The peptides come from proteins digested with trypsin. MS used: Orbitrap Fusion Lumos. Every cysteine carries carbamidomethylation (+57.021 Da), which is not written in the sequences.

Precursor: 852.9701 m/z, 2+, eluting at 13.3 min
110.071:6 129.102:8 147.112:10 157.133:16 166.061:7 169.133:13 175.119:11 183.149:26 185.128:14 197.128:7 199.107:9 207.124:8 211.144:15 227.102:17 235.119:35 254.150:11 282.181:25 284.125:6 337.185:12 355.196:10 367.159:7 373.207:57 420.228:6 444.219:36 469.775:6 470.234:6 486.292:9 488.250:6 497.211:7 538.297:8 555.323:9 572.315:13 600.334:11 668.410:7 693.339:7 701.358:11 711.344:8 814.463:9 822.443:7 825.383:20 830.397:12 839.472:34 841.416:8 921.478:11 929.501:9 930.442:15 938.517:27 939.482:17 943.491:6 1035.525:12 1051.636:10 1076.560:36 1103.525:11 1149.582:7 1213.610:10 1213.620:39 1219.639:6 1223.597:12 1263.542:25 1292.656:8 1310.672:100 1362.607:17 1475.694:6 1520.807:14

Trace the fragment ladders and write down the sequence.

In neutral form, the 2+ precursor at m/z 852.9701 has a mass of 1703.926 Da.

We read the y series from the C-terminus, starting from water plus a proton (19.018):
y1 147.112: +128.094 = K
y3 373.207: +226.095 = possibly E + P
y4 486.292: +113.085 = L/I
y5 600.334: +114.042 = N
y7 814.463: +214.129 = possibly L/I + T
y8 929.501: +115.038 = D
y9 1076.560: +147.059 = F
y10 1213.620: +137.060 = H
y11 1310.672: +97.052 = P
y13 1520.807: +210.135 = possibly L/I + P
Delta mass, final y ion to intact peptide (MH+): 184.13 = possibly A + L/I

The b-ion series, read from the N-terminus, with a start of 1.007 (one proton):
b2 185.128: +184.121 = possibly A + L/I
b3 282.181: +97.053 = P
b(n) 1219.639: +937.458 = a stretch that the mass alone does not identify

Across the two ladders, b 282.181 to the complement of y 1310.672: 113.09 = L/I

Partial sequence: (184.121 Da)PLPHFD(214.129 Da)NL(226.095 Da)K. Any L could be I.

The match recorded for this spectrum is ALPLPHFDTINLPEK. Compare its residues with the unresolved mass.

AL accounts for the 184.121 gap (calc. 184.121).
TI accounts for the 214.129 gap (calc. 214.132).
PE accounts for the 226.095 gap (calc. 226.095).
Calculated mass 1703.925 Da; observed 1703.926 Da.

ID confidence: secure, 99%
Peak identities:
147.112: y1
373.207: y3
486.292: y4
600.334: y5
814.463: y7
929.501: y8
1076.560: y9
1213.620: y10
1310.672: y11
1520.807: y13
185.128: b2
282.181: b3
1219.639: b11
129.102: y1-H2O
355.196: y3-H2O
1292.656: y11-H2O
157.133: a2
497.211: int. PHFD
711.344: int. PHFDTI
110.071: H immonium